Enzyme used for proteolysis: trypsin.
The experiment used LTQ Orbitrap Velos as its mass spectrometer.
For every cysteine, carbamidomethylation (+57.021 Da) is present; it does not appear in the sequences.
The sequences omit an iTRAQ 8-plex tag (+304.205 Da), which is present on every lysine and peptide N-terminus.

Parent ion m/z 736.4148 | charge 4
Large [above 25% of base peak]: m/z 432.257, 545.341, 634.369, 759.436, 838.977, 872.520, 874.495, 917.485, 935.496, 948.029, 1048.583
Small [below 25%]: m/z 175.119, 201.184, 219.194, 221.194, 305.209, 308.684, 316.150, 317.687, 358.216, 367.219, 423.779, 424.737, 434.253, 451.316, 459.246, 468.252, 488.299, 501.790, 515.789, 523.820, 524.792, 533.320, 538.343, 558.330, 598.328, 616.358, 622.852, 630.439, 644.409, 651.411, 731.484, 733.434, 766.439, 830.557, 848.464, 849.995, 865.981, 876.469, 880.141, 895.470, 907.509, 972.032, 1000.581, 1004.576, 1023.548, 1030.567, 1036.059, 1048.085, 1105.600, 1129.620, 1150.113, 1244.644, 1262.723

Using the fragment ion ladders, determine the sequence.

Taking the precursor at m/z 736.4148 with its charge of 4+, we get a neutral mass of 2941.630 Da.

Series: y; read from: C-terminus; start: water plus a proton (19.018):
y1 175.119: +156.101 = R
y(n) 432.257: +257.138 = a mass that would fit R + T
y(n) 545.341: +113.084 = L/I
y(n) 644.409: +99.068 = V
y(n) 759.436: +115.027 = D
y(n) 872.520: +113.084 = L/I
y(n) 1000.581: +128.061 = Q
y(n) 1129.620: +129.039 = E
y(n) 1244.644: +115.024 = D
Last y -> MH+ (whole peptide): 1697.99 = a gap, left open

b ions, from the N-terminus, starting at a proton (1.007):
b1 434.253: +433.246 = E with the terminal +304.21
b2 533.320: +99.067 = V
b3 634.369: +101.049 = T
b4 733.434: +99.065 = V
b5 848.464: +115.030 = D
b6 935.496: +87.032 = S
b7 1048.583: +113.087 = L/I

Across the two ladders, b 1048.583 to the complement of y 1244.644: 650.42 = a gap, left open

Reading, N- to C-terminus: EVTVDSL[650.42]DEQLDVL[257.138]R (unresolved stretches are given as masses). Mass does not tell L from I, so L stands for either.

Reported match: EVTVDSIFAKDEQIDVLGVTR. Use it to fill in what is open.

650.42: FAK(+304.21), 650.406 by calculation
257.138: GVT, 257.138 by calculation
Its calculated mass is 2941.622 Da, and the precursor gives 2941.630.

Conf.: 99%
Assigned peaks: 175.119 y1+; 316.150 internal-TVD; 432.257 y4+; 434.253 b1+; 533.320 b2+; 545.341 y5+; 616.358 b3-H2O+; 634.369 b3+; 644.409 y6+; 651.411 internal-FAK; 733.434 b4+; 759.436 y7+; 766.439 internal-FAKD; 838.977 y12++; 848.464 b5+; 849.995 b10++; 865.981 y13-NH3++; 872.520 y8+; 874.495 y13++; 907.509 b11++; 917.485 b6-H2O+; 935.496 b6+; 948.029 y14++; 972.032 b12++; 1000.581 y9+; 1004.576 y15++; 1030.567 b7-H2O+; 1036.059 b13++; 1048.085 y16++; 1048.583 b7+; 1105.600 y17++; 1129.620 y10+; 1150.113 b15++; 1244.644 y11+